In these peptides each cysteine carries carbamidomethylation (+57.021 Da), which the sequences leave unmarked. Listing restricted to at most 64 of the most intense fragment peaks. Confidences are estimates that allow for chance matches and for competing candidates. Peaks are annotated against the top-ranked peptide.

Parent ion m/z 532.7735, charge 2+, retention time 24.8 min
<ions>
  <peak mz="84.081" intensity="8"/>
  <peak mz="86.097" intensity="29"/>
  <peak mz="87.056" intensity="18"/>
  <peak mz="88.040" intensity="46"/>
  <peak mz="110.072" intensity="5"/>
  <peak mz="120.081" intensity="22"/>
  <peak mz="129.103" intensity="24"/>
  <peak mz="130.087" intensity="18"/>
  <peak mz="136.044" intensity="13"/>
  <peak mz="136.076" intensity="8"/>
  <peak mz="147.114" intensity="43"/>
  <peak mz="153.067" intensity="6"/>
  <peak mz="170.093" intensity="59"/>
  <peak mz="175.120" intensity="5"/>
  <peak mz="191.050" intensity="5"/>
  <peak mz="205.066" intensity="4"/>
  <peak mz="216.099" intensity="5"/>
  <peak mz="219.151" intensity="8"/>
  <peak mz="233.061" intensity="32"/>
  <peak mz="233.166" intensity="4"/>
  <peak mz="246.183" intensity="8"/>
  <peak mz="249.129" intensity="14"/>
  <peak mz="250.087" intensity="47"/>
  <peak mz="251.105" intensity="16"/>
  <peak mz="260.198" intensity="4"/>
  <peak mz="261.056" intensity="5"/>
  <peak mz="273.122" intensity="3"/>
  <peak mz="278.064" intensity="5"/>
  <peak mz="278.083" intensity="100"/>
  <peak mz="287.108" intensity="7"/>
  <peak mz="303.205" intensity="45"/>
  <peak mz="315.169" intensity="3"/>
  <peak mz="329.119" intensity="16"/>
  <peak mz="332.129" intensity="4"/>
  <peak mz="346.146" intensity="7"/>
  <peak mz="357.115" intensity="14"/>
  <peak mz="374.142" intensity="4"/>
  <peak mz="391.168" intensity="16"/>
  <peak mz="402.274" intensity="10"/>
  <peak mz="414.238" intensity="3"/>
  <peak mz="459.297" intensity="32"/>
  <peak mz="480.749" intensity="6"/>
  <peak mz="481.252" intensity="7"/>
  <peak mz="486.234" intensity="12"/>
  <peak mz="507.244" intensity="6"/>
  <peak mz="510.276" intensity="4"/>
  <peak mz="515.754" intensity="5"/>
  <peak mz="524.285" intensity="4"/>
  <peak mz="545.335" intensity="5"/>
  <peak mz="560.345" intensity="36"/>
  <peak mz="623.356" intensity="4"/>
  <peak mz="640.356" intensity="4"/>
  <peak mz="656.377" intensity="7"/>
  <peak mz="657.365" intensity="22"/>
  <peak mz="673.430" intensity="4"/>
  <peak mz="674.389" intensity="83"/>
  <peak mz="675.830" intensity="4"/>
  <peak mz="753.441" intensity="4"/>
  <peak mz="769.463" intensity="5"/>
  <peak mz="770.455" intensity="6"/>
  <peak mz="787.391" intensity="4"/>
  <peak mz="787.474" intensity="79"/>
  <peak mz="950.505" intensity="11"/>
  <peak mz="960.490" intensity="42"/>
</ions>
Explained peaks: 147.11 = y1, 246.18 = y2, 303.21 = y3, 402.27 = y4, 459.30 = y5, 560.35 = y6, 674.39 = y7, 787.47 = y8, 950.51 = y9, 278.08 = b2, 391.17 = b3, 129.10 = y1-H2O, 130.09 = y1-NH3, 656.38 = y7-H2O, 657.37 = y7-NH3, 769.46 = y8-H2O, 261.06 = b2-NH3, 374.14 = b3-NH3, 87.06 = a1, 250.09 = a2, 216.10 = internal NT, 273.12 = internal NTG, 315.17 = internal TGVG, 84.08 = immonium K-NH3, 86.10 = immonium L/I
Leading candidate: NM(+31.99)LNTGVGVK (90%)
Chemical formula: C43H77N13O16S | Theoretical neutral mass: 1063.5332 Da | Mass error: -0.7 ppm | Matched intensity: 61% | Bonds covered: 9 of 9 | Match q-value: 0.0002 | Residues whose order the peaks leave open: none

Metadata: The sample under study is from Prevotella intermedia ATCC 25611 = DSM 20706. Sample details: strain: ATCC 25611; medium: brain-heart infusion and tryptic soy broth with hemin, vitamin K and cysteine; time: 24 h growth. Protein digestion was performed with trypsin. These spectra were measured on Orbitrap Fusion Lumos.